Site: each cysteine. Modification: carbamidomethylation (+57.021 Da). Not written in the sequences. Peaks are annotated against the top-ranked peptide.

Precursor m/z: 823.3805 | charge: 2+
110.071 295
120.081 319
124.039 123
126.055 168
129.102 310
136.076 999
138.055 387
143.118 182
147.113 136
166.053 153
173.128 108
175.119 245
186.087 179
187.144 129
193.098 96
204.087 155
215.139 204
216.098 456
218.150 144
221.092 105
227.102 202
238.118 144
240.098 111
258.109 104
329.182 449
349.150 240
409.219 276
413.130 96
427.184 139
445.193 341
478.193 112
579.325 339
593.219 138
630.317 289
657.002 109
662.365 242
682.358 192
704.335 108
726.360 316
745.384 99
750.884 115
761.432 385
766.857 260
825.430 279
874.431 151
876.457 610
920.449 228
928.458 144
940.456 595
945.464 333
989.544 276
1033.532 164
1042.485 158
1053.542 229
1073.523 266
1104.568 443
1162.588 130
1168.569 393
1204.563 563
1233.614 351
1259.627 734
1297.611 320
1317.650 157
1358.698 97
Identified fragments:
120.081: imm F
136.076: imm Y
175.119: y1
193.098: a2
221.092: b2
349.150: b3
409.219: y3
478.193: b4
579.325: y5
593.219: b5
662.365: y6-CH4SO
704.335: y12-H2O++
726.360: y6
761.432: y7-CH4SO
825.430: y7
876.457: y8-CH4SO
940.456: y8
989.544: y9-CH4SO
1053.542: y9
1104.568: y10-CH4SO
1168.569: y10
1233.614: y11-CH4SO
1297.611: y11
Hits:
  YGQEDIDVM[Oxidation]GLSFR	99%
PTMs: oxidation on M9
Precursor mass error: +0.7 ppm
Share of listed intensity explained: 45%
Bonds covered: 10 of 13
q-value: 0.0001
From protein: S-arrestin (SAG, P08168)
Protein positions: 67-80
Organism: Bos taurus
Neutral mass: 1644.746 Da
Stretches of unproven order: Y1-G2, G10-L11, S12-F13

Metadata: The material is from Bos taurus. The proteins had been digested by trypsin. Instrument and fragmentation method: Orbitrap Exploris 480, HCD.